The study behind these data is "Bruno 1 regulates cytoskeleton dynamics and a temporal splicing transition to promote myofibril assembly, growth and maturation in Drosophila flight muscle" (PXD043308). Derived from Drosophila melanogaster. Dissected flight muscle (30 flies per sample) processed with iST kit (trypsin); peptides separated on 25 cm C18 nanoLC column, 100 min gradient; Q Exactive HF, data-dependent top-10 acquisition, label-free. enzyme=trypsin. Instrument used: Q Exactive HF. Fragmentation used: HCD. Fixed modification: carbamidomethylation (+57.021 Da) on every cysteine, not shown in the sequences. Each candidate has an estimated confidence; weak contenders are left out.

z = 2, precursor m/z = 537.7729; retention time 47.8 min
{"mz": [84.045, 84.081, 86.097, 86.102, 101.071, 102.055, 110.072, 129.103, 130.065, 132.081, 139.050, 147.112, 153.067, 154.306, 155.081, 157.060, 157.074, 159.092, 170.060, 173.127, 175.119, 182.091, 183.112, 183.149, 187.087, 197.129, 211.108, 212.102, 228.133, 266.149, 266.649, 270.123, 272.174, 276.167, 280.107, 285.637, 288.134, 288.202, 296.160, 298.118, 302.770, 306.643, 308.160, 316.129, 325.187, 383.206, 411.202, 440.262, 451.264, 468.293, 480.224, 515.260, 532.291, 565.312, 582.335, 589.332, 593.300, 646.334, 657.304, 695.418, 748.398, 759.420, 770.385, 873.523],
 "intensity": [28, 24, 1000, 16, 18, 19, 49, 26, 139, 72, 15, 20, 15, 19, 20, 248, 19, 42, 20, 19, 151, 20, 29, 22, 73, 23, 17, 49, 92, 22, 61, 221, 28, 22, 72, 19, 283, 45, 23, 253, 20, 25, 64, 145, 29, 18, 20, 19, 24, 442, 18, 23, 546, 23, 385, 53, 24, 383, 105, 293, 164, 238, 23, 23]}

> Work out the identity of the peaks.
| m/z | ion |
|---|---|
| 86.097 | L/I immonium |
| 532.291 | y4 |
| 468.293 | y4-CH4SO |
| 582.335 | y5-CH4SO |
| 646.334 | y5 |
| 695.418 | y6-CH4SO |
| 288.134 | a2 |
| 298.118 | b2-H2O |
| 759.420 | y6 |
| 175.119 | y1 |
| 316.129 | b2 |
| 228.133 | int IN |
| 266.649 | y4^2+ |
| 212.102 | int NP |
| 288.202 | y2 |
| 159.092 | W immonium |
| 325.187 | int INP |
| 84.045 | E-H2O immonium |
| 515.260 | y4-NH3 |
| 411.202 | b3-H2O |
| 102.055 | a1 |

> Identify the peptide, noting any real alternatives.
EWINPM(ox)IR
Confidence in the match: 98%